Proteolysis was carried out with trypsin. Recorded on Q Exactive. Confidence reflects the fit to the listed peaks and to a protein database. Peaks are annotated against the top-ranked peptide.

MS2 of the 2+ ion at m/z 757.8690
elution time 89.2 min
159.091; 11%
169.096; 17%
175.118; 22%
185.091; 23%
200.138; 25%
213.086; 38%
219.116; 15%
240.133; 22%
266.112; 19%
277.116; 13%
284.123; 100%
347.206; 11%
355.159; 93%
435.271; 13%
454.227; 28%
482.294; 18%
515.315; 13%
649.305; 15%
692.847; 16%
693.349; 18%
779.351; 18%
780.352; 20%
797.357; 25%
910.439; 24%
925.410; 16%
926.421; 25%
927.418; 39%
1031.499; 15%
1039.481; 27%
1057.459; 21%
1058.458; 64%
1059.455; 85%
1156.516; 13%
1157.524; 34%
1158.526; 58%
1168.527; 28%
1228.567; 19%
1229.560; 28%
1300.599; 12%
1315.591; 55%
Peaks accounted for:
175.12 → y1 +R
435.27 → y3 +LF
797.36 → y6 +C[+57.0215]SD
910.44 → y7 +L
1039.48 → y8 +E
1168.53 → y9 +E
1315.59 → y10 +F
200.14 → b2 +AK
347.21 → b3 +F
779.35 → y6-H2O
Matches:
  AKFEELC[+57.0215]SDLFR, confident
Elemental formula: C67H103N17O21S
Monoisotopic mass: 1513.7235 Da
Explained intensity: 21%
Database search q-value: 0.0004
Residues the ladder does not order: A1-K2, C7-D9, L10-F11